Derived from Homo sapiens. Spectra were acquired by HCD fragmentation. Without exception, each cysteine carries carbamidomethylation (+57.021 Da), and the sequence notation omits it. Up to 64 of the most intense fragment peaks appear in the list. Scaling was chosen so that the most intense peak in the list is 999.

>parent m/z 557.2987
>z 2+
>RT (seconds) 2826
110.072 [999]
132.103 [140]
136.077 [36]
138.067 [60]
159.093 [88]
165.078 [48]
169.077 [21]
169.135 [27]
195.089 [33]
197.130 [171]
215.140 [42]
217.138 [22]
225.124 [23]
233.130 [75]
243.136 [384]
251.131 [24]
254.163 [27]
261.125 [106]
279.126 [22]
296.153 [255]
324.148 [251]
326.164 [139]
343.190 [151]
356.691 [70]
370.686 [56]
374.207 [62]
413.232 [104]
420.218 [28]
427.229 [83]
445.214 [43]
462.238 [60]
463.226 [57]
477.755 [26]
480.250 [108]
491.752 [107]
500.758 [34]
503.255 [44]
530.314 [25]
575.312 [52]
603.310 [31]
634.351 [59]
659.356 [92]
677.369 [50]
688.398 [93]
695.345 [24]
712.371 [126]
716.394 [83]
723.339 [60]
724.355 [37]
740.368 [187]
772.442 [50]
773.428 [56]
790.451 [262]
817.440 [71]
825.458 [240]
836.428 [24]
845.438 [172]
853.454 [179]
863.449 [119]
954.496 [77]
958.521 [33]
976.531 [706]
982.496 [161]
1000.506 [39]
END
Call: HWRPYLEL
Confidence in the match: 99%
Modifications: none
Chemical formula: C54H76N14O12
Calculated monoisotopic mass: 1112.5767 Da
Matched intensity: 75%
Cleavages seen: 6 of 7
Matched peaks: 132.103 -> y1, 634.351 -> y5, 790.451 -> y6, 976.531 -> y7, 324.148 -> b2, 480.250 -> b3, 740.368 -> b5, 370.686 -> b5++, 853.454 -> b6, 427.229 -> b6++, 982.496 -> b7, 491.752 -> b7++, 243.136 -> y2-H2O, 772.442 -> y6-H2O, 773.428 -> y6-NH3, 958.521 -> y7-H2O, 462.238 -> b3-H2O, 463.226 -> b3-NH3, 723.339 -> b5-NH3, 836.428 -> b6-NH3, 296.153 -> a2, 712.371 -> a5, 825.458 -> a6, 954.496 -> a7, 233.130 -> internal-PY-CO, 254.163 -> internal-RP, 261.125 -> internal-PY, 343.190 -> internal-WR, 374.207 -> internal-PYL, 503.255 -> internal-PYLE, 530.314 -> internal-RPYL, 603.310 -> internal-WRPY, 110.072 -> imm(H), 136.077 -> imm(Y), 159.093 -> imm(W)